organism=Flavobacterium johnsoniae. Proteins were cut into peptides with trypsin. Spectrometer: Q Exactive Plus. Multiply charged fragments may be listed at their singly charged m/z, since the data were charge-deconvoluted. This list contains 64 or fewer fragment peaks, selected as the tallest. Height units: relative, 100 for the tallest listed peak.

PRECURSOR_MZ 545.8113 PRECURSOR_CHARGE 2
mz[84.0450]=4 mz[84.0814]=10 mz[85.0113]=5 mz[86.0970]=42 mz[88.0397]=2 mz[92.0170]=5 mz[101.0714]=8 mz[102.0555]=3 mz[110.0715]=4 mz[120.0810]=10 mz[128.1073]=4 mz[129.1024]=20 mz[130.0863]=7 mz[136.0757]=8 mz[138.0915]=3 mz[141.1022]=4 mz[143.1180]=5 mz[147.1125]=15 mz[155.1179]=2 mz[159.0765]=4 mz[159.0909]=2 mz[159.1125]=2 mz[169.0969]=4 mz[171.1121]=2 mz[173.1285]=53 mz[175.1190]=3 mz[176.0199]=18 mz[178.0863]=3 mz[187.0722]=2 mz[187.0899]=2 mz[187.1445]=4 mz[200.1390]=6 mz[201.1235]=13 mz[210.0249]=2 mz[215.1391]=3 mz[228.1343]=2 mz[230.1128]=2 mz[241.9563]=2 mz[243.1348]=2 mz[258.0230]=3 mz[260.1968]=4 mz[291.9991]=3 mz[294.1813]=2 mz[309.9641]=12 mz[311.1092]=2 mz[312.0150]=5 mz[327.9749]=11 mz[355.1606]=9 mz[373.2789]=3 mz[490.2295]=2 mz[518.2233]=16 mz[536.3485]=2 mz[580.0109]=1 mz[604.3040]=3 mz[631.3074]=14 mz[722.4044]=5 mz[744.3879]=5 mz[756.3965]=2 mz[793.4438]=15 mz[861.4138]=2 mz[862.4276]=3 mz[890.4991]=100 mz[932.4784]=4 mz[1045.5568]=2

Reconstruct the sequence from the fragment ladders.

The precursor sits at m/z 545.8113 with charge 2+, so the neutral mass is 1089.608 Da.

The y ladder begins at 19.018 (water plus a proton) and is read from the C-terminus:
y1 147.1125: +128.0947 = K
y2 260.1968: +113.0843 = L/I
y3 373.2789: +113.0821 = L/I
y4 536.3485: +163.0696 = Y
y? 722.4044: +186.0559 = possibly A + D, or E + G
y? 793.4438: +71.0394 = A
y? 890.4991: +97.0553 = P
From: last y ion; to: whole peptide (MH+); difference: 200.12 = possibly L/I + S, or T + V

Putting the steps together: {200.12}PA{186.0559}YLLK. This is not a full sequence. Each L may be isoleucine.

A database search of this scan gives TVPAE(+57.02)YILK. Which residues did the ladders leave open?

200.12 Da is TV, whose residues add up to 200.116.
186.0559 Da is E(+57.02), whose residues add up to 186.064.
Calculated mass 1089.607 Da; observed 1089.608 Da.

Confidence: 0.90
Peak identities:
y7+: 890.4991
a2+: 173.1285
imm. L/I: 86.0970
y1-H2O+: 129.1024
int PAE(+57.02)Y: 518.2233
y6+: 793.4438
y1+: 147.1125
int PAE(+57.02)YI: 631.3074
b2+: 201.1235
imm. K-NH3: 84.0814
int PAE(+57.02): 355.1606
imm. Y: 136.0757
y1-NH3+: 130.0863
y5+: 722.4044
int PAE(+57.02)YIL: 744.3879
y2+: 260.1968
int PA-CO: 141.1022
int PA: 169.0969
y3+: 373.2789
y4+: 536.3485